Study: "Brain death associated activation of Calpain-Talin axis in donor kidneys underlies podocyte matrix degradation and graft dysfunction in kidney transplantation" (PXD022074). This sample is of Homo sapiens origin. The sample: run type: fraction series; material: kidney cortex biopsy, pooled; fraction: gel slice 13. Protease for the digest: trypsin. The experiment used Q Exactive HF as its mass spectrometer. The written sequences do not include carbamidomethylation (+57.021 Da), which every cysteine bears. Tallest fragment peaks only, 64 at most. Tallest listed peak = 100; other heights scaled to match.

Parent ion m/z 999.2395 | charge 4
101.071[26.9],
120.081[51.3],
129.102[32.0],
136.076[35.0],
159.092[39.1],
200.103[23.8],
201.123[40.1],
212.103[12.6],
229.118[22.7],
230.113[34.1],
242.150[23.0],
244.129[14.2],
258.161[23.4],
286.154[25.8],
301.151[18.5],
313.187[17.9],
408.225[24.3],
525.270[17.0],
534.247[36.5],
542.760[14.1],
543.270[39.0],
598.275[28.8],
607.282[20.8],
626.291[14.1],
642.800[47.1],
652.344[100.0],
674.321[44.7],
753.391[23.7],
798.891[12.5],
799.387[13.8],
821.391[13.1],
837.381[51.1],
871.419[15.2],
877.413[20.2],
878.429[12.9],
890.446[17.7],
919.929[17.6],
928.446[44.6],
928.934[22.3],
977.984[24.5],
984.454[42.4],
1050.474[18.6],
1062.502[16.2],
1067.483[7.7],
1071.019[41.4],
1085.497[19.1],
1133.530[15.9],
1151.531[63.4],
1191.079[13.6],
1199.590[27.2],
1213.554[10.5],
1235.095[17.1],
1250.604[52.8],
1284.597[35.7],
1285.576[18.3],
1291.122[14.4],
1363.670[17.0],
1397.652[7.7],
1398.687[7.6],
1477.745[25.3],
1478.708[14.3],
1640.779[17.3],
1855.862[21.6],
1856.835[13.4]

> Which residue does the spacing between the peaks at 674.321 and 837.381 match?
Gap 163.060: tyrosine (Y), residue mass 163.063.

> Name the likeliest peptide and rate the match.
DLDKAMYFTQALQAGTVWVNTYNIVTCHTPFGGFK [99%]

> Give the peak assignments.
101.071  imm(Q)
120.081  imm(F)
129.102  y1-H2O
136.076  imm(Y)
159.092  imm(W)
200.103  int(QA)
201.123  a2
212.103  int(TQ-H2O)
229.118  b2
230.113  int(TQ)
242.150  int(LQ)
244.129  int(DK)
258.161  int(VW-CO)
286.154  int(VW)
301.151  int(TQA)
313.187  int(QAL)
408.225  y4
525.270  b5-H2O
534.247  b9-H2O++
543.270  b5
598.275  b10-H2O++
607.282  b10++
642.800  b11++
652.344  y6
674.321  b6
753.391  y7
798.891  b14++
799.387  b14++ isotope
837.381  b7
871.419  y15++
890.446  y8
919.929  y16-NH3++
928.446  y16++
977.984  y17++
984.454  b8
1050.474  y9
1062.502  y18-NH3++
1067.483  b9-H2O
1071.019  y18++
1085.497  b9
1133.530  y10-H2O
1151.531  y10
1191.079  y21-NH3++
1199.590  y21++
1213.554  b10
1235.095  y22++
1250.604  y11
1284.597  b11
1363.670  y12
1397.652  b12
1477.745  y13
1640.779  y14
1855.862  y16

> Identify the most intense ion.
That peak, m/z 652.344, is y6: the last 6 residues (PFGGFK), charge 1+.

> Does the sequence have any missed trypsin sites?
1, after K4.

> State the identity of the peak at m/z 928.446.
The identity of the m/z 928.446 peak is y16++: the last 16 residues (NTYNIVTCHTPFGGFK), charge 2+.